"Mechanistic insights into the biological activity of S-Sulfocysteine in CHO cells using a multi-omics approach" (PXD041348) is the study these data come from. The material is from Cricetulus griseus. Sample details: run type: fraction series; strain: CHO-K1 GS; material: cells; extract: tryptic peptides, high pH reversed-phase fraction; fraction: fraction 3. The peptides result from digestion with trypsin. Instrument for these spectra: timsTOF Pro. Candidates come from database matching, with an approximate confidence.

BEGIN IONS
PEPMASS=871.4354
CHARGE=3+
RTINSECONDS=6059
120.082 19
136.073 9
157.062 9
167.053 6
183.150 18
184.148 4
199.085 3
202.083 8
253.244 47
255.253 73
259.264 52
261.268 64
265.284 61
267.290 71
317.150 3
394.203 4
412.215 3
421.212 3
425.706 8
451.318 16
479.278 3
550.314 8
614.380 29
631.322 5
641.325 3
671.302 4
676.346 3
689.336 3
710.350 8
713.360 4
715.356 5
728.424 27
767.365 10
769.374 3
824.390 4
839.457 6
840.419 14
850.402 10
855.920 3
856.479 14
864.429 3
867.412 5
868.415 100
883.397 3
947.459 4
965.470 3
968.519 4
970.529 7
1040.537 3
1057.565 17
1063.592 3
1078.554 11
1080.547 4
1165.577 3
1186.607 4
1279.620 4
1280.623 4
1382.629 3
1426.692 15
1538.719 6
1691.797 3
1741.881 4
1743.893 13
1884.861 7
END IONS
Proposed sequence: [TMTpro]-SSAC[Carbamidomethyl]GTPLSNFESNQNYK[TMTpro] (firm, 99%)
PTMs: a TMTpro tag on the N-terminus, carbamidomethylation on C4 and a TMTpro tag on K18
Protein: Isoleucine--tRNA ligase, cytoplasmic (Iars1, G3HP24)
Protein positions: 182-199
Organism: Cricetulus griseus
Measured neutral mass: 2611.284 Da
Residues whose order the peaks leave open: S1-S2
Matched peaks: imm. F at 120.082; imm. Y at 136.073; internal SN at 202.083; internal PLSN at 412.215; y1 at 451.318; b2 at 479.278; b3 at 550.314; y2 at 614.380; b4 at 710.350; y9-H2O^2 at 715.356; y3 at 728.424; b5 at 767.365; y4-NH3 at 839.457; a6 at 840.419; b6-H2O at 850.402; y4 at 856.479; y12-NH3^2 at 864.429; b6 at 868.415; b7-H2O at 947.459; b7 at 965.470; y5 at 970.529; y6-NH3 at 1040.537; y6 at 1057.565; b8 at 1078.554; b9 at 1165.577; y7 at 1186.607; b10 at 1279.620; b10 isotope at 1280.623; b11 at 1426.692; b12-NH3 at 1538.719; b15 at 1884.861